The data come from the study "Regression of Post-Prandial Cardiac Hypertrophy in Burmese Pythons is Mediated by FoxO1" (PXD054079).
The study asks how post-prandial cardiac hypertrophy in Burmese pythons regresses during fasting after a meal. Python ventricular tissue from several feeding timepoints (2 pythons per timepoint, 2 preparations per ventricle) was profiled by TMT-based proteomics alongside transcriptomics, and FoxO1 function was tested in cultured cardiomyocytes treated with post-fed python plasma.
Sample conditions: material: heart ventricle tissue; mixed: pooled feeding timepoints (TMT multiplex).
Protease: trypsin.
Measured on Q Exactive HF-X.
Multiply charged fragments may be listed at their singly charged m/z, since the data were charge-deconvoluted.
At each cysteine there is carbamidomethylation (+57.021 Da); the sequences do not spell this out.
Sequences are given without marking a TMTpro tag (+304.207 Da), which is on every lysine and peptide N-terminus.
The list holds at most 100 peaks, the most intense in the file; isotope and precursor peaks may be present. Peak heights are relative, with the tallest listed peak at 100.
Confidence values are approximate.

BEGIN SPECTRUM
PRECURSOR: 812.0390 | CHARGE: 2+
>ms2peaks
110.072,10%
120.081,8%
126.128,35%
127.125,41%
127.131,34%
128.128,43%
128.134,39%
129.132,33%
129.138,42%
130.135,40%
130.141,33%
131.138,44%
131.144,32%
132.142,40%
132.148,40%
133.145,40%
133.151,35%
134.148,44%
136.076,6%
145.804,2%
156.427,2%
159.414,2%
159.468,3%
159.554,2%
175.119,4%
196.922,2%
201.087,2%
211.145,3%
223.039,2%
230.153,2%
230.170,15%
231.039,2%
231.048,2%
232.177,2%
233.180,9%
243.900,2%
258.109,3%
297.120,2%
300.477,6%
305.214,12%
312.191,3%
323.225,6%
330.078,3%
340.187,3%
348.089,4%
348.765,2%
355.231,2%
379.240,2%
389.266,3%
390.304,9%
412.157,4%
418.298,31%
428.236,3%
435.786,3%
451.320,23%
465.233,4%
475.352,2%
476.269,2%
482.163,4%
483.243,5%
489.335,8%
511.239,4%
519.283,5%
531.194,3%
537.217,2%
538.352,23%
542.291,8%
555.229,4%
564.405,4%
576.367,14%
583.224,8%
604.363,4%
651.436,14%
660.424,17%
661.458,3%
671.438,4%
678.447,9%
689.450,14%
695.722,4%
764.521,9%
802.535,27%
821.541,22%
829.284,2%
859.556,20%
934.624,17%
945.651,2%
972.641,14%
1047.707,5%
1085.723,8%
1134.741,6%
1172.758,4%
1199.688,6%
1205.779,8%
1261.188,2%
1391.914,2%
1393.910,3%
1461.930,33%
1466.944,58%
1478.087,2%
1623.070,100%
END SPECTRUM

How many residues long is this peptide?
The peptide has 10 residues.

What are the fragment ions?
mz,ion
451.320,y1
538.352,y2
651.436,y3
764.521,y4
821.541,y5
934.624,y6
1047.707,y7
1134.741,y8
1205.779,y9
418.298,b1
489.335,b2
576.367,b3
689.450,b4
802.535,b5
859.556,b6
972.641,b7
1085.723,b8
1172.758,b9
671.438,b4-H2O
390.304,a1
661.458,a4
1623.070,parent
305.214,whole tag
126.128,reporter ion
127.125,reporter ion
127.131,reporter ion
128.128,reporter ion
128.134,reporter ion
129.132,reporter ion
129.138,reporter ion
130.135,reporter ion
130.141,reporter ion
131.138,reporter ion
131.144,reporter ion
132.142,reporter ion
132.148,reporter ion
133.145,reporter ion
133.151,reporter ion
134.148,reporter ion

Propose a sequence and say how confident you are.
IASLLGLLSK
Confidence: 99%

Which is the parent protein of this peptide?
Integrator complex subunit 4 (LOC103057719, A0A9F5N753), residues 95 to 104.

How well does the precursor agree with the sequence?
The mass error is +0.4 ppm, as the calculated m/z is 812.0387.

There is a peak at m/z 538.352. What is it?
m/z 538.352: y2, the last 2 residues (SK), charge 1+.